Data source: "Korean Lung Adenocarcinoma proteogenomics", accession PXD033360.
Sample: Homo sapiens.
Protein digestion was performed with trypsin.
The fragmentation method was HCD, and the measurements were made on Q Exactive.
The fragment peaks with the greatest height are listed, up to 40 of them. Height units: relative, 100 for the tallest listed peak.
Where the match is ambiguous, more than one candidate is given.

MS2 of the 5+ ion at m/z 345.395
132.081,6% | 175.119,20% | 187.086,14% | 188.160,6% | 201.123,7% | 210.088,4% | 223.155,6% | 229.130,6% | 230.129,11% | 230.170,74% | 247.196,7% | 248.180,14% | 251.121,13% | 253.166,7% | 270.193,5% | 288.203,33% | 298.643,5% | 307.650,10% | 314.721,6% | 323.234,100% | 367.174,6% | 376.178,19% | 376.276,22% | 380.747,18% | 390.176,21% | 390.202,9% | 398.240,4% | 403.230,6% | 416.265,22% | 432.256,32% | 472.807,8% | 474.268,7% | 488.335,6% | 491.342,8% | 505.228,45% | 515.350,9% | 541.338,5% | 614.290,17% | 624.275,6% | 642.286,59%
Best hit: [TMT6plex]-C[Carbamidomethyl]DHHIADLRK[TMT6plex]
Confidence: 99%
Modified residues: a TMT 6/10/11-plex tag on the N-terminus, carbamidomethylation on C1 and a TMT 6/10/11-plex tag on K10; Theoretical neutral mass: 1721.9401 Da; Intensity explained: 62%; Backbone bonds with an ion: 8 of 9; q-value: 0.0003; From protein: Growth arrest-specific protein 7 (GAS7, O60861); Location: 318-327; Species: Homo sapiens; Precursor neutral mass: 1721.939 Da
Annotation:
230.170	whole tag
270.193	int(LR)
314.721	y3-NH3++
323.234	y3++
376.276	y1+
380.747	y4++
390.176	b4++
390.202	b1+
416.265	y5++
472.807	y6++
505.228	b2+
515.350	y2-NH3+
541.338	y7++
614.290	a3+
624.275	b3-H2O+
642.286	b3+